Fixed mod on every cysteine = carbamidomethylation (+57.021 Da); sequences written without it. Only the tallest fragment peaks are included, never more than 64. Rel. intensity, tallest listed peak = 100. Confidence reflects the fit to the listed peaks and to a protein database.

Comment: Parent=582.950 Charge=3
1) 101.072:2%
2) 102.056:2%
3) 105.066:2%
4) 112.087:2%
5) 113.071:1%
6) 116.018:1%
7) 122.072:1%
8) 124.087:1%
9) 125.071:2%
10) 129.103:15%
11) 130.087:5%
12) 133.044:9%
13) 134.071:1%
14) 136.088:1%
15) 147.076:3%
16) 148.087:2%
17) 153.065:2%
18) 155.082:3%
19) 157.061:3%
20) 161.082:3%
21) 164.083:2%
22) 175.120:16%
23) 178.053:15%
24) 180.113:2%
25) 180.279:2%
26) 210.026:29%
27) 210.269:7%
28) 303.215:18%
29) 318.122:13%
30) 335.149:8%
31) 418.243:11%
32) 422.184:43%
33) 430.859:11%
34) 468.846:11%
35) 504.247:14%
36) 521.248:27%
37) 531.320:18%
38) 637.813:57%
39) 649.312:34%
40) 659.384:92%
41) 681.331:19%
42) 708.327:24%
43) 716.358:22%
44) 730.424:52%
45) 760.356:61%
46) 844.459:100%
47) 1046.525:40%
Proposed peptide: AGVSSAGGNSDNAGALDRK (very high)
Calculated monoisotopic mass: 1745.8293 Da
Matched intensity: 61%
Bonds covered: 9 of 18
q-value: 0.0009
Observed mass: 1745.828 Da
Fragment matches:
1) 101.072:2% a2
2) 102.056:2% unknown
3) 105.066:2% unknown
4) 112.087:2% imm(R-NH3)
5) 113.071:1% unknown
6) 116.018:1% unknown
7) 122.072:1% unknown
8) 124.087:1% unknown
9) 125.071:2% unknown
10) 129.103:15% y1-H2O
11) 130.087:5% y1-NH3
12) 133.044:9% unknown
13) 134.071:1% unknown
14) 136.088:1% unknown
15) 147.076:3% unknown
16) 148.087:2% unknown
17) 153.065:2% unknown
18) 155.082:3% unknown
19) 157.061:3% unknown
20) 161.082:3% unknown
21) 164.083:2% unknown
22) 175.120:16% unknown
23) 178.053:15% unknown
24) 180.113:2% unknown
25) 180.279:2% unknown
26) 210.026:29% unknown
27) 210.269:7% unknown
28) 303.215:18% y2
29) 318.122:13% unknown
30) 335.149:8% unknown
31) 418.243:11% y3
32) 422.184:43% unknown
33) 430.859:11% unknown
34) 468.846:11% unknown
35) 504.247:14% unknown
36) 521.248:27% unknown
37) 531.320:18% y4
38) 637.813:57% y13(2+)
39) 649.312:34% unknown
40) 659.384:92% y6
41) 681.331:19% unknown
42) 708.327:24% y15-NH3(2+)
43) 716.358:22% unknown
44) 730.424:52% y7
45) 760.356:61% y16(2+)
46) 844.459:100% y8
47) 1046.525:40% y10

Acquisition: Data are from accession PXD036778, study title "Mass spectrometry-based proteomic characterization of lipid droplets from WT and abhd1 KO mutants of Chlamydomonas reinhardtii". Sample organism: Chlamydomonas reinhardtii. The sample: material: isolated lipid droplets; treatment: nitrogen starvation; genotype: abhd1-1 knockout. Cleavage enzyme: trypsin. Acquired on Q Exactive HF.